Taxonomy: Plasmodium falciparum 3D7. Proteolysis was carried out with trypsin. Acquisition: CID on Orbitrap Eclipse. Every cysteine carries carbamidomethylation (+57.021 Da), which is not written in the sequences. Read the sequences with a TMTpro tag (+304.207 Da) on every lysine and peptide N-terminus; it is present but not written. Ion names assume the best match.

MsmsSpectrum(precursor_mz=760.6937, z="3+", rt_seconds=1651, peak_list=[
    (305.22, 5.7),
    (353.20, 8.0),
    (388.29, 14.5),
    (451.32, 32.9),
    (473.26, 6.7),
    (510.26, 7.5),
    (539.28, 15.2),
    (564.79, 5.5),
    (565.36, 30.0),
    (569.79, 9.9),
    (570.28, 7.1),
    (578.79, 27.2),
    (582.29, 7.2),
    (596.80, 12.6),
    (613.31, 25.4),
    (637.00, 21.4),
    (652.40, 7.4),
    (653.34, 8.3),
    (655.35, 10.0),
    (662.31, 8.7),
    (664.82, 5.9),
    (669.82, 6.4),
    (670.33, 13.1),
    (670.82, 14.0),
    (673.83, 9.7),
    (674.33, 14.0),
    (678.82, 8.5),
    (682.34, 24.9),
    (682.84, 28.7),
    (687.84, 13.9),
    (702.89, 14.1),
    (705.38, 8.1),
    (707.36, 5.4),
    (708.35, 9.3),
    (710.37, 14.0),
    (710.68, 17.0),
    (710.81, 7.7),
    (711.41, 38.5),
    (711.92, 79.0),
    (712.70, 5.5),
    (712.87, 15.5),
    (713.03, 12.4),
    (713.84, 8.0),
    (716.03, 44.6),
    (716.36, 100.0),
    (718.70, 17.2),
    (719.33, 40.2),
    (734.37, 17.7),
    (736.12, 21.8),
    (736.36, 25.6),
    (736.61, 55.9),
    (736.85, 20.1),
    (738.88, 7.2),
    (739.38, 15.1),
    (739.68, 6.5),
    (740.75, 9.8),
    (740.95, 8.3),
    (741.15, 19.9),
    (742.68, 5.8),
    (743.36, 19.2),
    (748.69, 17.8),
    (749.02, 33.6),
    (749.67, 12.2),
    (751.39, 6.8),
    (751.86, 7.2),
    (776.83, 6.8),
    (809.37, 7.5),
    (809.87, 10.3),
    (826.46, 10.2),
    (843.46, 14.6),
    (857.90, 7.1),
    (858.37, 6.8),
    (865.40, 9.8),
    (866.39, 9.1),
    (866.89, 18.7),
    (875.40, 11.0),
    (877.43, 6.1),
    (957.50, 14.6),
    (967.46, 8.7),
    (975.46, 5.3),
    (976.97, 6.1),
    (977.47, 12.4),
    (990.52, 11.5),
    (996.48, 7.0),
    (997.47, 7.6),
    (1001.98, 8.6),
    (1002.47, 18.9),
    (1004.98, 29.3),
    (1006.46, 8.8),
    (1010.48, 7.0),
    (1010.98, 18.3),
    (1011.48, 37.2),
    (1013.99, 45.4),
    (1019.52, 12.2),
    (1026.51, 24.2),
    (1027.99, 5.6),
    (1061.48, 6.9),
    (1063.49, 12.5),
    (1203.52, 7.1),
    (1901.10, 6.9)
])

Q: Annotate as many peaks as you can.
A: 451.32 y1; 565.36 y2; 843.46 y4; 957.50 y5; 1019.52 b6; 510.26 b6++; 578.79 b7++; 776.83 b10++; 858.37 b11++; 711.41 y3-NH3; 1026.51 y6-H3PO4; 582.29 y7-H3PO4++; 682.84 y9-H3PO4++; 569.79 b7-H2O++; 570.28 b7-NH3++; 613.31 b8-H3PO4++; 670.33 b9-H3PO4++; 809.37 b11-H3PO4++; 866.39 b12-H3PO4++; 305.22 whole tag; 809.87 b11-H3PO4++ isotope; 866.89 b12-H3PO4++ isotope

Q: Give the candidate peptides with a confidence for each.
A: RENNSNHS(ph)NDYNK
Conf.: 0.99
Alternatives: none

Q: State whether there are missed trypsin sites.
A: 1 altogether: after R1.